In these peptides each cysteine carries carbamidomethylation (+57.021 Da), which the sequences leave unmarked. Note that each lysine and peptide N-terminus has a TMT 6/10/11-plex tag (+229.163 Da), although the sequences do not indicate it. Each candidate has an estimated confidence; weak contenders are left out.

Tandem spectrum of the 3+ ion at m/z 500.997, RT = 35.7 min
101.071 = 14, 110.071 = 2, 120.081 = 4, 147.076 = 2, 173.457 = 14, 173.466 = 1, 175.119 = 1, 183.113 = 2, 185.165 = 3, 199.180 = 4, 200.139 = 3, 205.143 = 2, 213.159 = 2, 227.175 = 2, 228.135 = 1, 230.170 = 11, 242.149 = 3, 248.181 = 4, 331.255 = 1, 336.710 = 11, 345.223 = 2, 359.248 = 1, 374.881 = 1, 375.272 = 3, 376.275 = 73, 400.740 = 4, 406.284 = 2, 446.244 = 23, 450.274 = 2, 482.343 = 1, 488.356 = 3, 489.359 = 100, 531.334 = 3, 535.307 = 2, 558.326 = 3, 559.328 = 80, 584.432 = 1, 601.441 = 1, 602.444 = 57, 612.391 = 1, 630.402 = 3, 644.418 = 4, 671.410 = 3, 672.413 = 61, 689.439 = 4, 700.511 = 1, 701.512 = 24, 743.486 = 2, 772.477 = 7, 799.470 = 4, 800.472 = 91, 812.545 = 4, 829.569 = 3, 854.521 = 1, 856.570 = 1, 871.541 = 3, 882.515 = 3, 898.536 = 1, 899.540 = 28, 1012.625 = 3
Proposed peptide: TDLLQVLLK 0.99
Modified residues: only the fixed ones; Molecular formula: C64[13C]8H127N13[15N]2O18; Share of listed intensity explained: 87%; Stretches of unproven order: T1-D2
Matched peaks: 376.28 y(1); 489.36 y(2); 602.44 y(3); 701.51 y(4); 829.57 y(5); 446.24 b(2); 559.33 b(3); 672.41 b(4); 800.47 b(5); 899.54 b(6); 1012.63 b(7); 359.25 y(1)-NH3; 584.43 y(3)-H2O; 812.55 y(5)-NH3; 882.52 b(6)-NH3; 531.33 a(3); 644.42 a(4); 772.48 a(5); 871.54 a(6); 185.17 internal VL-CO; 199.18 internal LL-CO; 200.14 internal QV-CO; 213.16 internal VL; 227.18 internal LL; 228.14 internal QV; 242.15 internal LQ; 101.07 immonium Q; 230.17 cleaved tag

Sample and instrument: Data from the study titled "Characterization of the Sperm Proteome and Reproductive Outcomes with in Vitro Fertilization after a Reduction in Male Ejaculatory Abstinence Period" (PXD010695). Biological source: Homo sapiens. The sample: material: sperm from semen; clinical group: normal. Digest: trypsin. The instrument was Orbitrap Fusion, and the fragmentation method was HCD.